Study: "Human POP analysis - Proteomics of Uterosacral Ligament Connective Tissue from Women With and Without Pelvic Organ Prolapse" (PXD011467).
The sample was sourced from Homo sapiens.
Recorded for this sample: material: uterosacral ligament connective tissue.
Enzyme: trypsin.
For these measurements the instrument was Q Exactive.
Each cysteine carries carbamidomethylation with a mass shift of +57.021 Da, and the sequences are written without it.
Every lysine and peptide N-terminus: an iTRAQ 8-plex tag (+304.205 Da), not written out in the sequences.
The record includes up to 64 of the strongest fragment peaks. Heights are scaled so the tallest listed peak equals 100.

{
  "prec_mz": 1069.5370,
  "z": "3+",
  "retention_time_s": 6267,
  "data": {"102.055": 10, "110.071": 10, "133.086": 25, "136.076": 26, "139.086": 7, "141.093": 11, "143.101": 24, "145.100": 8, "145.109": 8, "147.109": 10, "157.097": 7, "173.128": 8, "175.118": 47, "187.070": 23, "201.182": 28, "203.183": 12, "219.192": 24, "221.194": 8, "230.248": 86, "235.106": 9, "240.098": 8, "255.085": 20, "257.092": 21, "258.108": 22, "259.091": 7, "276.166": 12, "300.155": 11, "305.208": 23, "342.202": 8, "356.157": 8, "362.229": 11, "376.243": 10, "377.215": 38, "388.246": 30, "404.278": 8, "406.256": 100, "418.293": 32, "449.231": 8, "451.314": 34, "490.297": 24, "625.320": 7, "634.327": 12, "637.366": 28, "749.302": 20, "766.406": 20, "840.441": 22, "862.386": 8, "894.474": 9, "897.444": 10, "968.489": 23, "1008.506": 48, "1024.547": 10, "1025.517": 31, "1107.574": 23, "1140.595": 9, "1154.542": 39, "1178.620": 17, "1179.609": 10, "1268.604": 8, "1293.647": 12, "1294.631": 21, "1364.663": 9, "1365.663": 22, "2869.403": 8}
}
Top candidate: TPSSYGAGELLDFSLADAVNQEFLTTR, probability 0.99
Calculated monoisotopic mass: 3205.6086 Da | Mass error: -6.1 ppm | Precursor neutral mass: 3205.589 Da | Residues the ladder does not order: P2-Y5, L10-L15
Peak assignments:
102.055	E immonium
136.076	Y immonium
175.118	y1
187.070	GE internal
235.106	FS internal
240.098	QE-18 internal
258.108	QE internal
276.166	y2
300.155	GEL internal
342.202	LLD internal
377.215	y3
406.256	b1
490.297	y4
637.366	y5
766.406	y6
840.441	b5
894.474	y7
897.444	b6
968.489	b7
1008.506	y8
1025.517	b8
1107.574	y9
1154.542	b9
1178.620	y10
1293.647	y11
1364.663	y12